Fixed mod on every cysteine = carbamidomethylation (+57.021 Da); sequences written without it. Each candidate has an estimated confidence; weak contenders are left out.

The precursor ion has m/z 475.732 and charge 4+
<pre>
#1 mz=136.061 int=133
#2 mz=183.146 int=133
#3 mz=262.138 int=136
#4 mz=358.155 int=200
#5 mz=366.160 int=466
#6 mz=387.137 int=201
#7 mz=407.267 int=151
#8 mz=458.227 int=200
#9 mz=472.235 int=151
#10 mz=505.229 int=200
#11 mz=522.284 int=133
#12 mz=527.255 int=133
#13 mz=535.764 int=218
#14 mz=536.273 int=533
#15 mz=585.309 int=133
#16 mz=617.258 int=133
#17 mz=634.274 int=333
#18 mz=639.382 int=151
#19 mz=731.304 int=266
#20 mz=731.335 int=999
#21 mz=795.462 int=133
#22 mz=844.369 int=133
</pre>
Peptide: QM[+15.9949]QVGGKDPLVPEENDK
Posterior probability: 90%
Mods: oxidation on M2
Chemical formula: C79H130N22O30S
Protein: DNA-directed RNA polymerase subunit omega (rpoZ, P0A802)
Precursor neutral mass: 1898.899 Da
Stretches of unproven order: Q1-G6, K7-P9, E14-N15, D16-K17
Assigned peaks: 262.14 [y2]; 366.16 [y6^2]; 387.14 [b3-NH3]; 472.24 [y8^2]; 505.23 [y4]; 527.26 [b10-NH3^2]; 535.76 [b10^2]; 585.31 [b11^2]; 617.26 [b6]; 634.27 [y5]; 731.30 [y6]

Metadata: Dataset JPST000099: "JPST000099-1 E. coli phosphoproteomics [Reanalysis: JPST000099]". The sample under study is from Escherichia coli. Sample details: extract: phosphopeptide enrichment. Proteins were subjected to digestion with trypsin. Data were collected on TripleTOF 5600.